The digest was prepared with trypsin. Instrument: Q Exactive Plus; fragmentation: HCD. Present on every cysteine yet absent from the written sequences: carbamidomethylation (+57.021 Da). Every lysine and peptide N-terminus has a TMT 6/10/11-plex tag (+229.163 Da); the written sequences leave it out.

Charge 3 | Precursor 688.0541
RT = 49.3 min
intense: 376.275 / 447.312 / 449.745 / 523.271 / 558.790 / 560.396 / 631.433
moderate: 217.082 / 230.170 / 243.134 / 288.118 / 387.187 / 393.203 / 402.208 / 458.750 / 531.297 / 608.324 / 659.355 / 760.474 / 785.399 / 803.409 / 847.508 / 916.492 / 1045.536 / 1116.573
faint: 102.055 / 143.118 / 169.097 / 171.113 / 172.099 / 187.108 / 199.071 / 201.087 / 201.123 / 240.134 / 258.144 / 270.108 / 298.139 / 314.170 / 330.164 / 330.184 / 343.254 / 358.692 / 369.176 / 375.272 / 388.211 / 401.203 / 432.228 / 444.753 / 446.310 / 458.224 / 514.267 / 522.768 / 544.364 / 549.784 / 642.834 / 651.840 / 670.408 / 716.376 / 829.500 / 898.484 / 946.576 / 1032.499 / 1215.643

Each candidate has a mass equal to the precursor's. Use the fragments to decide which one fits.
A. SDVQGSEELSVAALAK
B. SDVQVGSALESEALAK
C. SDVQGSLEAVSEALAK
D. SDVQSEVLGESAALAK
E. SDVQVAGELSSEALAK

Option: C; peptide: SDVQGSLEAVSEALAK. Matched b and y ions per candidate: 9 for A, 10 for B, 16 for C, 7 for D and 10 for E.

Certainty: near certain, 99%
Peak annotations: 102.055 immonium E | 143.118 int AV-CO | 169.097 int VS-H2O | 171.113 int AV | 187.108 int VS | 199.071 int SE-H2O | 201.087 int EA | 201.123 int SL | 217.082 int SE | 230.170 whole tag | 240.134 int GSL-H2O | 243.134 int LE | 258.144 int GSL | 270.108 int SEA-H2O | 288.118 int SEA | 314.170 int LEA | 330.164 int SLE | 376.275 y1 | 387.187 int GSLE | 401.203 int SLEA | 432.228 b2 | 447.312 y2 | 531.297 b3 | 560.396 y3 | 631.433 y4 | 659.355 b4 | 716.376 b5 | 760.474 y5 | 785.399 b6-H2O | 803.409 b6 | 829.500 y6-H2O | 847.508 y6 | 898.484 b7-H2O | 916.492 b7 | 946.576 y7 | 1045.536 b8 | 1116.573 b9 | 1215.643 b10